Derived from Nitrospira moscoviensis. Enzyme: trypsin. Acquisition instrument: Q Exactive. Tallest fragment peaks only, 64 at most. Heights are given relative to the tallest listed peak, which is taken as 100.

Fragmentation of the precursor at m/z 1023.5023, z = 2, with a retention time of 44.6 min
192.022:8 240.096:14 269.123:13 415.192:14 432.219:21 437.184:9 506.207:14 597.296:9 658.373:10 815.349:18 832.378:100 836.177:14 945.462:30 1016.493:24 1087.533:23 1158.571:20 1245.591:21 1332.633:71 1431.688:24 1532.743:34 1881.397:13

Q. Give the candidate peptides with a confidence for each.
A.
1) GTQQVTVSSAAALPSSEQER (prob. 99%)

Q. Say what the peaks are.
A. 432.22 is y3, 832.38 is y7, 945.46 is y8, 1016.49 is y9, 1087.53 is y10, 1158.57 is y11, 1245.59 is y12, 1332.63 is y13, 1431.69 is y14, 1532.74 is y15, 415.19 is b4, 815.35 is y7-NH3, 269.12 is b3-H2O, 597.30 is b6-H2O

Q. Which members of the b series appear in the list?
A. b4.

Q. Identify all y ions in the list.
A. y3, y7, y8, y9, y10, y11, y12, y13, y14 and y15.